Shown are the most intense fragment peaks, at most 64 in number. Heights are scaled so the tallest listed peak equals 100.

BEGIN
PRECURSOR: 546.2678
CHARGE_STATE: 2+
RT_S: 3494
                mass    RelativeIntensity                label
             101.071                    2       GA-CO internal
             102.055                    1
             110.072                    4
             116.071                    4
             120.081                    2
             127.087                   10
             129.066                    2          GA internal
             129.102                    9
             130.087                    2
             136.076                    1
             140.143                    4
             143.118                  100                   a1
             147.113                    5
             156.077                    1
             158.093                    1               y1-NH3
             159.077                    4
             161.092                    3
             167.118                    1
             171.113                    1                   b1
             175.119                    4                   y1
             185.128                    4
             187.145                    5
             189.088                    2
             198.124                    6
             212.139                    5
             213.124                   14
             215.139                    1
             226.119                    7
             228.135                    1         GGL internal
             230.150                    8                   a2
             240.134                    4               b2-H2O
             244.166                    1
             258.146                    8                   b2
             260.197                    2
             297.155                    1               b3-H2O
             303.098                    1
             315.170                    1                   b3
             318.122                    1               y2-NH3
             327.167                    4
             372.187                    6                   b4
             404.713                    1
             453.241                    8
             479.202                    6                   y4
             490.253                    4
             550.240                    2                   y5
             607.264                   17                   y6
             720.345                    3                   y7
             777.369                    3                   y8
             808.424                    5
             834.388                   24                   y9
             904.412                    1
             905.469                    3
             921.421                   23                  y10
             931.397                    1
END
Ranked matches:
1. (cam)-LSGGLGAGSC(cam)R (0.85)
Molecular formula: C42H74N16O16S
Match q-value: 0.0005
Observed mass: 1090.521 Da
Order taken from the database: G8-C10

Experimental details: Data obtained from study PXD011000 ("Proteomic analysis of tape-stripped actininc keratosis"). Origin (species): Homo sapiens. The sample: material: skin stratum corneum (tape strip); clinical group: normal skin. The digest was prepared with trypsin. The spectra come from Q Exactive, and fragmentation was by HCD.